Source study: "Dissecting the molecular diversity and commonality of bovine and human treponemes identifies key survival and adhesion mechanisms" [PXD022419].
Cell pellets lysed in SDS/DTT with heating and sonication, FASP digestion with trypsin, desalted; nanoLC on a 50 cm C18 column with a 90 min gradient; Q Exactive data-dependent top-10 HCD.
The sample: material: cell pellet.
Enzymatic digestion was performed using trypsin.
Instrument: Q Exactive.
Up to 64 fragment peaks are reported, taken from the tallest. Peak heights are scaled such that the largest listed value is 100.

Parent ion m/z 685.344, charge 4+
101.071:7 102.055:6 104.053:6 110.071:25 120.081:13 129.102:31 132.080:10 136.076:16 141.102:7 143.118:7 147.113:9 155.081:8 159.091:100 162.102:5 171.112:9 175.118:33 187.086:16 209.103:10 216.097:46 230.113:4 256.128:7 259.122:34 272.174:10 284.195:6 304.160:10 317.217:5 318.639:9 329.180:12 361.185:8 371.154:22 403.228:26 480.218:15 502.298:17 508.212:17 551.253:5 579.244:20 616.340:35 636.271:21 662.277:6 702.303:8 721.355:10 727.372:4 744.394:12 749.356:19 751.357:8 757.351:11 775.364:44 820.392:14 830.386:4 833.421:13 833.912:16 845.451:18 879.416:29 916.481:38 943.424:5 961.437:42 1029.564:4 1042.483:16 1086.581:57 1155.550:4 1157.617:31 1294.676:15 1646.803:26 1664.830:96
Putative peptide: MKGDETLWIPGTDHAGIATQNVVER
Estimated confidence: near certain
Chemical formula: C118H188N34O39S | Theoretical neutral mass: 2737.3494 Da | Backbone bonds with an ion: 16 of 24 | Protein match: Valine--tRNA ligase (valS, A0AA87NSA3) | Protein positions: 78-102
Annotation:
101.071 7 imm Q
102.055 6 imm E
104.053 6 imm M
110.071 25 imm H
120.081 13 ?
129.102 31 ?
132.080 10 ?
136.076 16 ?
141.102 7 ?
143.118 7 internal-GI-CO
147.113 9 ?
155.081 8 internal-PG
159.091 100 imm W
162.102 5 ?
171.112 9 internal-GI
175.118 33 y1
187.086 16 ?
209.103 10 internal-HA
216.097 46 ?
230.113 4 internal-TQ
256.128 7 internal-PGT
259.122 34 ?
272.174 10 ?
284.195 6 ?
304.160 10 y2
317.217 5 ?
318.639 9 ?
329.180 12 ?
361.185 8 ?
371.154 22 internal-PGTD
403.228 26 y3
480.218 15 ?
502.298 17 y4
508.212 17 internal-PGTDH
551.253 5 ?
579.244 20 ?
616.340 35 y5
636.271 21 ?
662.277 6 b6
702.303 8 ?
721.355 10 ?
727.372 4 y6-NH3
744.394 12 y6
749.356 19 ?
751.357 8 ?
757.351 11 b7-H2O
775.364 44 b7
820.392 14 ?
830.386 4 ?
833.421 13 ?
833.912 16 ?
845.451 18 y7
879.416 29 ?
916.481 38 y8
943.424 5 b8-H2O
961.437 42 b8
1029.564 4 y9
1042.483 16 ?
1086.581 57 y10
1155.550 4 ?
1157.617 31 y11
1294.676 15 y12
1646.803 26 y16-H2O
1664.830 96 y16
Further peaks fit a co-eluting peptide: TNLYGAGDFDGIK/2 at m/z 685.83, with y1 at 147.113; b2 at 216.097; y3 at 317.217; b3 at 329.180; y7 at 751.357; y9 at 879.416; y10 at 1042.483